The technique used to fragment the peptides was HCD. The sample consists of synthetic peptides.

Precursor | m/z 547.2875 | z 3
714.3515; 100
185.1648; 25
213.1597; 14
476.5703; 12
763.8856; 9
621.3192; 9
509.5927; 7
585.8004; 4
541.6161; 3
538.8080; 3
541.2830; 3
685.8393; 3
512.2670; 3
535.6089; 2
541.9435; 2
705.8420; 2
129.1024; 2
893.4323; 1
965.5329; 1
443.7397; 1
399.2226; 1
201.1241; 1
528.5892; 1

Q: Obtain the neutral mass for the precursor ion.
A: Using (m/z − 1.00728) × 3, the mass is 1638.841 Da.

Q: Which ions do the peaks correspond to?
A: 443.7397: y_7++; 512.2670: y_8++; 585.8004: y_9++; 621.3192: y_10++; 685.8393: y_11++; 714.3515: y_12++; 476.5703: y_12+++; 763.8856: y_13++; 509.5927: y_13+++; 213.1597: b_2; 399.2226: b_4; 705.8420: y_12-NH3++; 185.1648: a_2; 541.2830: precursor-H2O+++; 541.6161: precursor-NH3+++

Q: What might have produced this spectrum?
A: LVGEAFHC(cam)RLQGPR - 99%